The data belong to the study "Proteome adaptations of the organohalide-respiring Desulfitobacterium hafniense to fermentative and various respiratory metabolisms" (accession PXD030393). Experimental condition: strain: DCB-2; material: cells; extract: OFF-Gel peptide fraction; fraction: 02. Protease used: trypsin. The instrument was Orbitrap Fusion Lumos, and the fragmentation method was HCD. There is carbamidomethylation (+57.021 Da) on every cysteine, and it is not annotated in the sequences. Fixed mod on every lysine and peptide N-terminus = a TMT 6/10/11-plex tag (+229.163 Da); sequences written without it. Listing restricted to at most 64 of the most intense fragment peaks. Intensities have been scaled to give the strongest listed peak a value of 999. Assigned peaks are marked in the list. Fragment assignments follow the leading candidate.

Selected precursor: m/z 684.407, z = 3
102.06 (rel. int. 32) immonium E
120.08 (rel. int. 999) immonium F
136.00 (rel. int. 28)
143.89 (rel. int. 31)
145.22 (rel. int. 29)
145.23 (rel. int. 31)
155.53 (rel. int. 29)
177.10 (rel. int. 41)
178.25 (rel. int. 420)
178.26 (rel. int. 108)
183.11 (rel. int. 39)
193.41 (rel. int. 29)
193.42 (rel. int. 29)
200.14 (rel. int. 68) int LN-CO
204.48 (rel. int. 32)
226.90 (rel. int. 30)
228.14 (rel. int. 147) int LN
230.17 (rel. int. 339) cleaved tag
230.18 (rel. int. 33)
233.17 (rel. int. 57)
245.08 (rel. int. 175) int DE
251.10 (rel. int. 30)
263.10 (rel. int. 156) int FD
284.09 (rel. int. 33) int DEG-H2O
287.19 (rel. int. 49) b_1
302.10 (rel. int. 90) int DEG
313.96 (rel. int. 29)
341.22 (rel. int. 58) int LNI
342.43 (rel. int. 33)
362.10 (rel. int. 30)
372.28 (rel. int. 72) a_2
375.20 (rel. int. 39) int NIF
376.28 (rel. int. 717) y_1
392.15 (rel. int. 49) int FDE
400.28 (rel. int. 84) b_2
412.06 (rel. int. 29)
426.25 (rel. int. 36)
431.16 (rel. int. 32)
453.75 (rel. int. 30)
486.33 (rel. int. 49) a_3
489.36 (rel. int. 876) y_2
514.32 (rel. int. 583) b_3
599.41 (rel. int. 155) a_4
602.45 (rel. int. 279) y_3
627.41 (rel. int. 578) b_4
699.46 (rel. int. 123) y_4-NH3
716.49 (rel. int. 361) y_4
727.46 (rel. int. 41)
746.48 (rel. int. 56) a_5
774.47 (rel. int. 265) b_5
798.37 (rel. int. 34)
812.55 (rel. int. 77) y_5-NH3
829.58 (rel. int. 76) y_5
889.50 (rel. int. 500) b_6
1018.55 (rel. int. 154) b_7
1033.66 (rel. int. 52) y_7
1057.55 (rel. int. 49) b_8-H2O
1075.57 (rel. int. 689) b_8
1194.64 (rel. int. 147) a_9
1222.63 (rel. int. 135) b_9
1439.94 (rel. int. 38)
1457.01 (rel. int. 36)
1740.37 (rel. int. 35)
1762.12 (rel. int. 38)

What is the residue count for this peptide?
Residues: 14.

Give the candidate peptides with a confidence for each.
GLNIFDEGFLNLLK 0.99

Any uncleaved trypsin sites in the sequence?
None were missed.